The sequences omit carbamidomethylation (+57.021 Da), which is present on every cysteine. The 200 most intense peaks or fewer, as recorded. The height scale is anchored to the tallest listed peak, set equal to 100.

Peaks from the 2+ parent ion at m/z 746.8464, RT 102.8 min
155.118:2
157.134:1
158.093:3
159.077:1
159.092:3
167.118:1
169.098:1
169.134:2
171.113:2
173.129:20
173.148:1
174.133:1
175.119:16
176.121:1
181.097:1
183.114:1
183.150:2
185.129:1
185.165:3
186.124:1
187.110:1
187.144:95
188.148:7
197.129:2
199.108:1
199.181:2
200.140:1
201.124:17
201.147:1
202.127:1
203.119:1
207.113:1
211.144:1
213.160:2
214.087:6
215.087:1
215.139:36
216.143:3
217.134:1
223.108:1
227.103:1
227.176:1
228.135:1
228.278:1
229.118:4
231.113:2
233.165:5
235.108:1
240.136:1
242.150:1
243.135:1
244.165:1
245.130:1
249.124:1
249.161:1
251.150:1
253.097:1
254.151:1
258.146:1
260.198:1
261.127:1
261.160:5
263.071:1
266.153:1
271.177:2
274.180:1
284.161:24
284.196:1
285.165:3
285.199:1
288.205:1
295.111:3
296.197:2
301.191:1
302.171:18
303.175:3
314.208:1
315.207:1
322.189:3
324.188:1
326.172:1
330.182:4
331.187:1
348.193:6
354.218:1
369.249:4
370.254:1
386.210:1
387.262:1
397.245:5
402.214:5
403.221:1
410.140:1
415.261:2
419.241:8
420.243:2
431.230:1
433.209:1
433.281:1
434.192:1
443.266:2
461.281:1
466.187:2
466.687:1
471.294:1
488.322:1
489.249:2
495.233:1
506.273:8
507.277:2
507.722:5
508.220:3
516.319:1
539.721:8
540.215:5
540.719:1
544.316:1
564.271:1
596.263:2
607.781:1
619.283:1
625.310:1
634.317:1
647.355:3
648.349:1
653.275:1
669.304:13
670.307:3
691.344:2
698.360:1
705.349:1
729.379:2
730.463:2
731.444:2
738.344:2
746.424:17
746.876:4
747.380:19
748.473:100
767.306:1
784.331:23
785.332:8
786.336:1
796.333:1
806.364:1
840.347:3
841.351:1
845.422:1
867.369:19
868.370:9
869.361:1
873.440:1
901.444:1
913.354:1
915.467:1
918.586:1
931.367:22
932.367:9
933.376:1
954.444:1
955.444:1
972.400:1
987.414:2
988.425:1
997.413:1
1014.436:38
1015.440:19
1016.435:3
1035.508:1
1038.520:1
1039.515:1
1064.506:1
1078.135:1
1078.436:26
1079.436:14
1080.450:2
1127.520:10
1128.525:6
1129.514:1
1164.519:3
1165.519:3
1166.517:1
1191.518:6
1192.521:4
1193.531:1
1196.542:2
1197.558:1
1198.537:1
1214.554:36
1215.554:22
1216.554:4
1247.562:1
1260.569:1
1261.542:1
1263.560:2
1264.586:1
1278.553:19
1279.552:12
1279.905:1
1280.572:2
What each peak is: y1-NH3 (158.09), internal LS-CO (173.13), internal LS-CO isotope (174.13), y1 (175.12), y1 isotope (176.12), internal LS-H2O (183.11), a2 (187.14), a2 isotope (188.15), b2-H2O (197.13), internal LS (201.12), internal LS isotope (202.13), b2 (215.14), b2 isotope (216.14), internal PF-CO (217.13), internal LF-CO (233.17), internal PF (245.13), internal LF (261.16), internal M[Oxidation]D (263.07), a3 (274.18), b3-H2O (284.16), b3-H2O isotope (285.17), internal FM[Oxidation] (295.11), internal LSL-H2O (296.20), b3 (302.17), b3 isotope (303.18), internal LSL (314.21), y2 (322.19), internal SLF-H2O (330.18), internal SLF-H2O isotope (331.19), internal SLF (348.19), b4-H2O (397.25), y3-NH3 (402.21), y3-NH3 isotope (403.22), internal FM[Oxidation]D (410.14), y3 (419.24), y3 isotope (420.24), y7++ (466.19), y7++ isotope (466.69), y4-NH3 (489.25), y4 (506.27), y4 isotope (507.28), y8-CH4SO++ (507.72), y8-CH4SO++ isotope (508.22), y8++ (539.72), b5-H2O (544.32), y9++ (596.26), y5 (669.30), y5 isotope (670.31), b6-H2O (691.34), y6-NH3 (767.31), y6 (784.33), y6 isotope (785.33), y6 2nd isotope (786.34), y7-CH4SO (867.37), y7-CH4SO isotope (868.37), y7-H2O (913.35), y7 (931.37), y7 isotope (932.37), y7 2nd isotope (933.38), b8 (987.41), b8 isotope (988.43), y8-CH4SO (1014.44), y8-CH4SO isotope (1015.44), y8-CH4SO 2nd isotope (1016.44), y8 (1078.44), y8 isotope (1079.44), y9-CH4SO (1127.52), y9-CH4SO isotope (1128.53), y9 (1191.52), y9 isotope (1192.52), y9 2nd isotope (1193.53), y10-CH4SO (1214.55), y10-CH4SO isotope (1215.55), y10-CH4SO 2nd isotope (1216.55), y10 (1278.55), y10 isotope (1279.55)
Interpretation: TLSLFM[Oxidation]DM[Dioxidation]SPFR
Probability: 90%
Precursor mass error: +3.0 ppm | Backbone bonds with an ion: 10 of 11 | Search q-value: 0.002 | Precursor neutral mass: 1491.678 Da | Residues whose order the peaks leave open: T1-L2

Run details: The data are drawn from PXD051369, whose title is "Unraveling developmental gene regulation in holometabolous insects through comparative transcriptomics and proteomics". Sampled organism(s): Bombyx mori. Recorded for this sample: material: whole animal; time: egg, freshly laid (white); stage: egg. Protease used: trypsin. Acquired on Orbitrap Exploris 480 with HCD.